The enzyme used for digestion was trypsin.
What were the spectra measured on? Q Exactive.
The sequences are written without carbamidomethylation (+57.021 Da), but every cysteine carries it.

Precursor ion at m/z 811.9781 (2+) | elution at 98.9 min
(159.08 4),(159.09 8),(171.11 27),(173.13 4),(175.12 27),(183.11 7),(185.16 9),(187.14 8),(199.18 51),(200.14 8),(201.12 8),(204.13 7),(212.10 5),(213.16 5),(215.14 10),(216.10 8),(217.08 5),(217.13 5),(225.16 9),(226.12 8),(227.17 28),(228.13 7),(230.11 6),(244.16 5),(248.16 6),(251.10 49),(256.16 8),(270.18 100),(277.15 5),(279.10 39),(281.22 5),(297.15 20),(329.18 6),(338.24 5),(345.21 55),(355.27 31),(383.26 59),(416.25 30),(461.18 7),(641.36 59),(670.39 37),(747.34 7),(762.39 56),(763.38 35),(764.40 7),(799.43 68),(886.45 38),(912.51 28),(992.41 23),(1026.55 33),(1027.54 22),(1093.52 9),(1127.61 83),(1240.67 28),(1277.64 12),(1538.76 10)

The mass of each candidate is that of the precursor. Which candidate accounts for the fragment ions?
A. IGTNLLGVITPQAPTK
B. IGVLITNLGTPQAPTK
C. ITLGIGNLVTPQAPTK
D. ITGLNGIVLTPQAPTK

Option B: IGVLITNLGTPQAPTK.

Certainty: 0.99
Annotated peaks: GT internal at 159.08; b2 at 171.11; VL-CO internal at 185.16; IT-CO internal at 187.14; LI-CO internal at 199.18; NL-CO internal at 200.14; VL internal at 213.16; IT internal at 215.14; TN internal at 216.10; PQ internal at 226.12; LI internal at 227.17; NL internal at 228.13; y2 at 248.16; b3 at 270.18; PQA internal at 297.15; ITN internal at 329.18; y3 at 345.21; a4 at 355.27; b4 at 383.26; y4 at 416.25; y6 at 641.36; y8 at 799.43; y9 at 912.51; y10 at 1026.55; y11 at 1127.61; y12 at 1240.67